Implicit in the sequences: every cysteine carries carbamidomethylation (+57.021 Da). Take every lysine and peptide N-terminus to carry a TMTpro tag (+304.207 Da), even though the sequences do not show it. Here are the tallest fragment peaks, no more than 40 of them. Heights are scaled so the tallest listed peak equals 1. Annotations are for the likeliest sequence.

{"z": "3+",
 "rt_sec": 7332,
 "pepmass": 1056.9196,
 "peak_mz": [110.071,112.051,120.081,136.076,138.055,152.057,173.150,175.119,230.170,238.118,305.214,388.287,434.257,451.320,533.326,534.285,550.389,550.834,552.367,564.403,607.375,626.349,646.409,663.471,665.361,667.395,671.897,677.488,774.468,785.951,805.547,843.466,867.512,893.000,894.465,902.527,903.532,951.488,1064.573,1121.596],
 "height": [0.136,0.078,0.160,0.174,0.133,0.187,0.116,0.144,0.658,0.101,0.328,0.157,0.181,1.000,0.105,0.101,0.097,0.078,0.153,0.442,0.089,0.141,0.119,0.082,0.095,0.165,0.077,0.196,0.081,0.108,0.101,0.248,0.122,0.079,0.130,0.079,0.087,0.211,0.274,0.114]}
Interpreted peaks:
451.320 → y1
305.214 → whole tag
1064.573 → b8
951.488 → b7
434.257 → y5^2
667.395 → y3
552.367 → y2
894.465 → b6
867.512 → y5
1121.596 → b9
665.361 → b3
Sequence: CTVTGAGIGPTIQIGEETVITVDTK
Assignment confidence: 0.90
Close rivals: SEFKLELDDVTSNM[Oxidation]EQIIK via the M+1 peak (confidence 0.05)
Molecular formula: C125[13C]14H236N30[15N]4O46S
Calculated mass: 3167.7245 Da
Intensity explained: 39%
Source protein: Isoform 2 of Filamin-A (FLNA, P21333-2)
Position in protein: 1645-1669
Precursor neutral mass: 3167.737 Da
Further peaks fit a co-eluting peptide: EVLQQLETQKSPEELAALVK, charge 3, m/z 1055.96; its peaks: b2 533.326, y2 550.389, b3 646.409, y3 663.471, b4 774.468, y5 805.547, b5 902.527

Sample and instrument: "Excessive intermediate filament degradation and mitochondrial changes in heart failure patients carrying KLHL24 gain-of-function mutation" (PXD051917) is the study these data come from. Origin (species): Homo sapiens. The digesting enzyme was trypsin. Setup: Orbitrap Exploris 480, HCD.